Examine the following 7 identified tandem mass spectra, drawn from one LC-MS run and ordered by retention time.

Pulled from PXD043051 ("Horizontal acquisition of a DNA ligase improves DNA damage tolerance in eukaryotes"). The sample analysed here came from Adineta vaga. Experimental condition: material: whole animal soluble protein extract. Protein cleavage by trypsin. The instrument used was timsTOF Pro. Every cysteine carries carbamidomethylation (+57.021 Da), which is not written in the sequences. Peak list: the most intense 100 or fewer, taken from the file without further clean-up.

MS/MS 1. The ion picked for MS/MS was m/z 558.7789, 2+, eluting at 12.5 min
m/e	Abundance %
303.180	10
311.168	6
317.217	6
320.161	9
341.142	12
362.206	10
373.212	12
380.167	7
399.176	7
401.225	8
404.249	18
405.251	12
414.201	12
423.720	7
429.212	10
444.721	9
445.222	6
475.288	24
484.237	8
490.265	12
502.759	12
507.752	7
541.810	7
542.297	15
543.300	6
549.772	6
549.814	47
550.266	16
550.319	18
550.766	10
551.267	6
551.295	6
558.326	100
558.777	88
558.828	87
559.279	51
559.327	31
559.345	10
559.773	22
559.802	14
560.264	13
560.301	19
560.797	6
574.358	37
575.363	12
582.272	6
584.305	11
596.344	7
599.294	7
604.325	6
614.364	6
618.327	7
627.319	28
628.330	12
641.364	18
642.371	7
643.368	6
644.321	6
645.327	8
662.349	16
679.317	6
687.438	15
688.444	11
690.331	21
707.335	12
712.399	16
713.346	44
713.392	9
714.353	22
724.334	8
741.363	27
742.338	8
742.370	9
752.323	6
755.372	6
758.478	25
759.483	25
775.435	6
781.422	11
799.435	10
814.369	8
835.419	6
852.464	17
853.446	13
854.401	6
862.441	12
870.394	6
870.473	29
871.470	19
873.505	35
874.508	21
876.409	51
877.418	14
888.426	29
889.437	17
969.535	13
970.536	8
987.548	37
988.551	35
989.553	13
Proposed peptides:
- DLFNHQNTK [probable, 90%]
Chemical formula: C48H73N15O16
Calculated mass: 1115.5360 Da
Matched intensity: 20%
Fragment ions:
362.206 → y3
444.721 → y7^2
445.222 → y7^2 iso1
490.265 → y4
549.772 → parent-H2O^2
550.266 → parent-NH3^2
550.766 → parent-NH3^2 iso1
551.267 → parent-NH3^2 iso2
558.777 → parent^2
559.279 → parent^2 iso1
627.319 → y5
724.334 → y6-NH3
741.363 → y6
742.370 → y6 iso1
888.426 → y7
889.437 → y7 iso1

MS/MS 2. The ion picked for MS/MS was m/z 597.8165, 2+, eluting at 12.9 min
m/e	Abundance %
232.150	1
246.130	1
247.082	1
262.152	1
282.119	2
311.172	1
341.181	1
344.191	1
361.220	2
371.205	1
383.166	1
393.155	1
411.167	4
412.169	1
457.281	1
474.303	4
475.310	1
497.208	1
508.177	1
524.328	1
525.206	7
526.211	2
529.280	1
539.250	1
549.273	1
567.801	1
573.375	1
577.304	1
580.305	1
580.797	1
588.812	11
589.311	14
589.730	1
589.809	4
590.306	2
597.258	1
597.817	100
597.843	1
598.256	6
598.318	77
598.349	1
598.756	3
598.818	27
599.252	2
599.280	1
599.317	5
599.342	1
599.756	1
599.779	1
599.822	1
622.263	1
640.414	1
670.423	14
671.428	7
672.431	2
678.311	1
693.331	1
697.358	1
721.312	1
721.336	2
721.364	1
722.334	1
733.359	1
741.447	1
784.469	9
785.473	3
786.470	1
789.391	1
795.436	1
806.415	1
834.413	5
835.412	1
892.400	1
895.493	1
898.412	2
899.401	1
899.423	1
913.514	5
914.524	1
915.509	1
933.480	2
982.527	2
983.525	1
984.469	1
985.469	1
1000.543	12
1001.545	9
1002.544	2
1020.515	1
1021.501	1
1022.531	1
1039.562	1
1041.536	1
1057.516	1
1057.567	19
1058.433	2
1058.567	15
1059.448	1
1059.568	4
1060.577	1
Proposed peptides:
- HGSENPVLVSR [secure, 99%]
Chemical formula: C50H83N17O17
Calculated mass: 1193.6153 Da
Matched intensity: 90%
Fragment ions:
262.152 → y2
282.119 → b3
311.172 → internal NPV
344.191 → y3-NH3
361.220 → y3
383.166 → a4
393.155 → b4-H2O
411.167 → b4
412.169 → b4 iso1
457.281 → y4-NH3
474.303 → y4
475.310 → y4 iso1
497.208 → a5
508.177 → b5-NH3
525.206 → b5
526.211 → b5 iso1
529.280 → y10^2
573.375 → y5
588.812 → parent-H2O^2
589.311 → parent-NH3^2
589.809 → parent-NH3^2 iso1
590.306 → parent-NH3^2 iso2
597.817 → parent^2
598.318 → parent^2 iso1
598.818 → parent^2 iso2
599.317 → parent^2 iso3
622.263 → b6
670.423 → y6
671.428 → y6 iso1
672.431 → y6 iso2
693.331 → a7
721.336 → b7
722.334 → b7 iso1
784.469 → y7
785.473 → y7 iso1
786.470 → y7 iso2
806.415 → a8
834.413 → b8
835.412 → b8 iso1
895.493 → y8-H2O
913.514 → y8
914.524 → y8 iso1
933.480 → b9
982.527 → y9-H2O
983.525 → y9-H2O iso1
1000.543 → y9
1001.545 → y9 iso1
1002.544 → y9 iso2
1020.515 → b10
1039.562 → y10-H2O
1057.567 → y10
1058.567 → y10 iso1
1059.568 → y10 iso2
1060.577 → y10 iso3

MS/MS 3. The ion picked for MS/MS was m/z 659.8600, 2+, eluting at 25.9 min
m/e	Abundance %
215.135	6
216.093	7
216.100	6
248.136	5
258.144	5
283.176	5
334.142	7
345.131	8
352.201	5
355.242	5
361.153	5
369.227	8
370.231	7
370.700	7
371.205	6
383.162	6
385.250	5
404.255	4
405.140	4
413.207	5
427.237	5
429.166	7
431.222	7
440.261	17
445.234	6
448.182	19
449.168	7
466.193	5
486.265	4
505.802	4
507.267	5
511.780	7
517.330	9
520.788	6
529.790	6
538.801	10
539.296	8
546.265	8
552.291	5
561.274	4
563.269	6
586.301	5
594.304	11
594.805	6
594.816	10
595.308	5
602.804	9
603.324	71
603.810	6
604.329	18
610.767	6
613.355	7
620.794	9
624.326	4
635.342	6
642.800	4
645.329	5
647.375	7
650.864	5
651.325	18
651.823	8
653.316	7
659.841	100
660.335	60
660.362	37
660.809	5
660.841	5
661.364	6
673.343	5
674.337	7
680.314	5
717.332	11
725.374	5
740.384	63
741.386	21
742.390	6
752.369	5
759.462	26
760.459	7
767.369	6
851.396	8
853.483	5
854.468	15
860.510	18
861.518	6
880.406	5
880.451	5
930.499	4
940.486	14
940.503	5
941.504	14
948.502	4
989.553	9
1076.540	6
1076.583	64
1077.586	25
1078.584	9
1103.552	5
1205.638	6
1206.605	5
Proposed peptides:
- LESETLELEKK [secure, 99%]
Chemical formula: C57H99N13O22
Calculated mass: 1317.7028 Da
Matched intensity: 28%
Fragment ions:
215.135 → a2
404.255 → y3
486.265 → y8-H2O^2
517.330 → y4
529.790 → y9-H2O^2
538.801 → y9^2
594.304 → y10-H2O^2
594.805 → y10-H2O^2 iso1
595.308 → y10-H2O^2 iso2
603.324 → y10^2
650.864 → parent-H2O^2
673.343 → b6
759.462 → y6
760.459 → y6 iso1
860.510 → y7
861.518 → y7 iso1
989.553 → y8
1076.583 → y9
1077.586 → y9 iso1
1078.584 → y9 iso2
1205.638 → y10
Likely co-fragmented peptide: NTYSIHYAPPR, 2+, precursor 659.83. Ions: b2 216.100, y3 369.227, y4 440.261, b4 466.193, y6 740.384, y8 940.503

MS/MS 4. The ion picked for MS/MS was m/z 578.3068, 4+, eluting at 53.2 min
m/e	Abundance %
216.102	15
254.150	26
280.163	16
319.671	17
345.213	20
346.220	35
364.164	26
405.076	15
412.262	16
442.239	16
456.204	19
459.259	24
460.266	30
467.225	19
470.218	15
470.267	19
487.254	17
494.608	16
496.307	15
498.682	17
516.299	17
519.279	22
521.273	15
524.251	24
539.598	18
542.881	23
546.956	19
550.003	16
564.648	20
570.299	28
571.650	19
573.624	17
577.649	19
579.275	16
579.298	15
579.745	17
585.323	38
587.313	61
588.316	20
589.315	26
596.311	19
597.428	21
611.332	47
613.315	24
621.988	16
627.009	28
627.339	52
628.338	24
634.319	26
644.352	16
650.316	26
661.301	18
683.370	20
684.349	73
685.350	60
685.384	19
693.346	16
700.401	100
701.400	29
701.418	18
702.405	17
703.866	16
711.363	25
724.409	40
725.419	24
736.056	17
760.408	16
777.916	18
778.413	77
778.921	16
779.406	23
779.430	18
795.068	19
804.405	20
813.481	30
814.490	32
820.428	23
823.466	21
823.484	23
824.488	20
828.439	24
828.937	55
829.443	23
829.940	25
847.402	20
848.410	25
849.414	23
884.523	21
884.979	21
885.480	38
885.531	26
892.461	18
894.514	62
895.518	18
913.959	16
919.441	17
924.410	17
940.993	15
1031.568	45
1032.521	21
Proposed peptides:
- NADIQLTGELSHHAVLDAIHR [secure, 99%]
Chemical formula: C99H160N32O32
Calculated mass: 2309.1876 Da
Matched intensity: 16%
Fragment ions:
496.307 → y4
516.299 → y9^2
524.251 → b5-H2O
611.332 → y5
724.409 → y6
777.916 → y14^2
823.484 → y7
824.488 → y7 iso1
828.439 → y15^2
884.979 → y16^2
885.480 → y16^2 iso1
894.514 → y8
895.518 → y8 iso1
1031.568 → y9
Likely co-fragmented peptide: TIHNFAYAILQNPTK, 3+, precursor 577.65. Ions: y3 345.213, y4 459.259, b5 613.315, b6 684.349, y6 700.401, y8 884.523

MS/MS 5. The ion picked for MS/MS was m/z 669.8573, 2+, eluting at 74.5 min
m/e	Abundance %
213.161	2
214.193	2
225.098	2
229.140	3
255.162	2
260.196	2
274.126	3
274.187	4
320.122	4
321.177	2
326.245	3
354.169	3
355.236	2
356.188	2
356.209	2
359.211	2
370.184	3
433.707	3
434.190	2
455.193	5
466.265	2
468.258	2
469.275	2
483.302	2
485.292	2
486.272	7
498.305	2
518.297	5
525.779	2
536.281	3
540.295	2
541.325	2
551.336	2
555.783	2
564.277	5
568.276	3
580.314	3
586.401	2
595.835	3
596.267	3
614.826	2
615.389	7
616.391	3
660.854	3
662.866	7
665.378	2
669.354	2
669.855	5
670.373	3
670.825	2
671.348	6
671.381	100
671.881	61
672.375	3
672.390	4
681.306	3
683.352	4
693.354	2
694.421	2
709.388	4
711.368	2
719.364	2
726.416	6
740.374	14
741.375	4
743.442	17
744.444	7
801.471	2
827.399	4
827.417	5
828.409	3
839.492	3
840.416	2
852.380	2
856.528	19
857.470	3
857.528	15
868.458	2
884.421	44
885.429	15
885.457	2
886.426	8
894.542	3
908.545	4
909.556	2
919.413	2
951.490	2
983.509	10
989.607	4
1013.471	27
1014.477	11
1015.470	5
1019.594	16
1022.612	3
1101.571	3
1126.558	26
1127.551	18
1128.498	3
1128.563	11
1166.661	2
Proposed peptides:
- LVLEGSGFFDVR [secure, 99%]
Chemical formula: C62H95N15O18
Calculated mass: 1337.6980 Da
Matched intensity: 27%
Fragment ions:
213.161 → b2
274.187 → y2
326.245 → b3
433.707 → y8-H2O^2
536.281 → y4
660.854 → parent-H2O^2
669.855 → parent^2
683.352 → y5
740.374 → y6
741.375 → y6 iso1
827.399 → y7
828.409 → y7 iso1
884.421 → y8
885.429 → y8 iso1
886.426 → y8 iso2
1013.471 → y9
1014.477 → y9 iso1
1126.558 → y10

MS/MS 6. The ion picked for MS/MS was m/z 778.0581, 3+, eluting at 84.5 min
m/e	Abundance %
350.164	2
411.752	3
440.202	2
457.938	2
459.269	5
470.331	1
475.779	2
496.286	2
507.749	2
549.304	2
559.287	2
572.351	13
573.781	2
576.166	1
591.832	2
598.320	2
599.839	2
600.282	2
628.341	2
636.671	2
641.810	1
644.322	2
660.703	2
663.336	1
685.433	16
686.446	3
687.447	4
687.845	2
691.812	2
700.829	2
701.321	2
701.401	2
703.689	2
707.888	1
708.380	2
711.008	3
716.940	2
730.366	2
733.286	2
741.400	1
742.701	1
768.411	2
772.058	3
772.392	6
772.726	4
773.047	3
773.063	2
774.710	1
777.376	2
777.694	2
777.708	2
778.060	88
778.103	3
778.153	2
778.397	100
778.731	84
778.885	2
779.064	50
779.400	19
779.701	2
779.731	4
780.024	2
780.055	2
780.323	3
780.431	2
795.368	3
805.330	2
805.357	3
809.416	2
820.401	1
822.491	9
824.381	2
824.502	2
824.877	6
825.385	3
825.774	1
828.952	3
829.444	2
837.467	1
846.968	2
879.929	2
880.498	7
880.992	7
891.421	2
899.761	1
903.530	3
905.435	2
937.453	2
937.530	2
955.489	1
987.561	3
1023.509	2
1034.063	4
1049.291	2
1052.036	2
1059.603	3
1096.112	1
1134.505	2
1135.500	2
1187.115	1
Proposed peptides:
- (pyro)-QLEADHQITDFTQHIINIGR [probable, 90%]
Chemical formula: C102H158N30O33
Calculated mass: 2331.1608 Da
Matched intensity: 68%
Fragment ions:
411.752 → y7^2
459.269 → y4
475.779 → y8^2
572.351 → y5
599.839 → y10^2
685.433 → y6
691.812 → b12^2
707.888 → y12^2
772.058 → parent-H2O^3
772.392 → parent-NH3^3
772.726 → parent-NH3^3 iso1
773.063 → parent-NH3^3 iso2
778.060 → parent^3
778.397 → parent^3 iso1
778.731 → parent^3 iso2
779.064 → parent^3 iso3
805.357 → b7
822.491 → y7
824.381 → b14^2
937.453 → b16^2
1134.505 → b10
1135.500 → b10 iso1

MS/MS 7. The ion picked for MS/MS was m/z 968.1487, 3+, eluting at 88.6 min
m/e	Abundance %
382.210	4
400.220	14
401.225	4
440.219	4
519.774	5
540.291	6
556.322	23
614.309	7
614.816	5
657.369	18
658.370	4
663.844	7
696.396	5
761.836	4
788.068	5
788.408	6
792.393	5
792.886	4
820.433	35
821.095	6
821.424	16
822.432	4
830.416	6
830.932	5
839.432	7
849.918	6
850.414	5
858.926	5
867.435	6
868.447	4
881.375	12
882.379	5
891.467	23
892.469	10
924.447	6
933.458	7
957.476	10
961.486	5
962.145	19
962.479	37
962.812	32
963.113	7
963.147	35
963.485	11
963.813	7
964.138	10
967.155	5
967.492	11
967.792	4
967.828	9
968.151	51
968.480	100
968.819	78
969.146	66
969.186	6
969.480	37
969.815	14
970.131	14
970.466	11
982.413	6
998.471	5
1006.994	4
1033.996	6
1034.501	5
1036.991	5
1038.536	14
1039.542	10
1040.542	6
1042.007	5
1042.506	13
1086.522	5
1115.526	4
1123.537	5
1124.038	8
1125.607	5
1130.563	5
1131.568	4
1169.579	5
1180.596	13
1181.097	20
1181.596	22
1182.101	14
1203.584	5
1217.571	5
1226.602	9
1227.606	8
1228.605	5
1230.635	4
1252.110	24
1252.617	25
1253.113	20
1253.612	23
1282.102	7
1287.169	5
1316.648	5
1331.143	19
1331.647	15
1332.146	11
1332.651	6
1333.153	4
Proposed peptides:
- QLGTPGSWEHIIQQTGMFAYTGLNPR [secure, 98%]
Chemical formula: C130H196N36O38S
Calculated mass: 2901.4232 Da
Matched intensity: 64%
Fragment ions:
382.210 → b4-H2O
400.220 → b4
401.225 → b4 iso1
519.774 → y9^2
556.322 → y5
657.369 → y6
658.370 → y6 iso1
792.393 → y14^2
820.433 → y7
830.416 → b15-NH3^2
858.926 → b16-NH3^2
867.435 → b16^2
891.467 → y8
892.469 → y8 iso1
924.447 → b17-NH3^2
962.145 → parent-H2O^3
962.479 → parent-H2O^3 iso1
962.812 → parent-H2O^3 iso2
963.147 → parent-H2O^3 iso3
968.151 → parent^3
968.480 → parent^3 iso1
968.819 → parent^3 iso2
969.146 → parent^3 iso3
1038.536 → y9
1039.542 → y9 iso1
1040.542 → y9 iso2
1042.007 → b19^2
1123.537 → b20^2
1124.038 → b20^2 iso1
1169.579 → y10
1203.584 → y21^2
1226.602 → y11
1227.606 → y11 iso1
1228.605 → y11 iso2
1252.110 → y22^2
1252.617 → y22^2 iso1
1253.113 → y22^2 iso2
1253.612 → y22^2 iso3
1331.143 → y24^2
1331.647 → y24^2 iso1
1332.146 → y24^2 iso2
1332.651 → y24^2 iso3